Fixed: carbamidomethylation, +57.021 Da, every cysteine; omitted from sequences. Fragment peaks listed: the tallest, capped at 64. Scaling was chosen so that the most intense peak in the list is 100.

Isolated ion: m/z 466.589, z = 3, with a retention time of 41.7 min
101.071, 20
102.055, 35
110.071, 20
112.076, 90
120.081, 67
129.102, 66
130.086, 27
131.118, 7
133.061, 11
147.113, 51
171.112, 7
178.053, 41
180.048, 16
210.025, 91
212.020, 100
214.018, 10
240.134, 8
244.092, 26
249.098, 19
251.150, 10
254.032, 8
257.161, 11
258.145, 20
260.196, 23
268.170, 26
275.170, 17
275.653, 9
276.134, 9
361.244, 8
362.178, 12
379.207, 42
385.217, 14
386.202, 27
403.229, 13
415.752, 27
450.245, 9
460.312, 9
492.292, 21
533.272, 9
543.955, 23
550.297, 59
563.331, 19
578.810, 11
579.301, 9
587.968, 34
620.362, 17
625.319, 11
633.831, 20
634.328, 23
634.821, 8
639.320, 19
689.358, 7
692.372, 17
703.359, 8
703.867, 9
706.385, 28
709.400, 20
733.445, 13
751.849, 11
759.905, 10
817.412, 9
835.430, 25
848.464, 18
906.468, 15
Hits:
1) LQHLAEK[+27.9949]FQQK (prob. 90%)
Mods: formylation on K7
Monoisotopic mass: 1396.7463 Da
Bond coverage: 9 of 10
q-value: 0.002
From protein: Alpha-actinin-3 (Actn3, O88990)
Observed mass: 1396.745 Da
Order not fixed by the main ion series: L1-Q2
What each peak is:
| m/z | ion |
|---|---|
| 101.071 | imm. Q |
| 102.055 | imm. E |
| 110.071 | imm. H |
| 120.081 | imm. F |
| 129.102 | y1-H2O |
| 130.086 | y1-NH3 |
| 147.113 | y1 |
| 257.161 | y2-H2O |
| 258.145 | y2-NH3 |
| 275.170 | y2 |
| 275.653 | y4++ |
| 362.178 | b3-NH3 |
| 379.207 | b3 |
| 385.217 | y3-H2O |
| 386.202 | y3-NH3 |
| 403.229 | y3 |
| 450.245 | int. QHLA |
| 492.292 | b4 |
| 533.272 | y4-NH3 |
| 550.297 | y4 |
| 563.331 | b5 |
| 578.810 | y9++ |
| 633.831 | y10-H2O++ |
| 634.328 | y10-NH3++ |
| 689.358 | y5-NH3 |
| 692.372 | b6 |
| 706.385 | y5 |
| 817.412 | y6-H2O |
| 835.430 | y6 |
| 848.464 | b7 |
| 906.468 | y7 |

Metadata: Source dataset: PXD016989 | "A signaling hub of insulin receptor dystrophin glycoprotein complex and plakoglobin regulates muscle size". Taxon: Mus musculus. Recorded for this sample: extract: anion exchange (Resource Q) protein complex fraction, SDS-PAGE lane in-gel digest. Cleaved with trypsin. MS/MS on Q Exactive, fragmentation by HCD.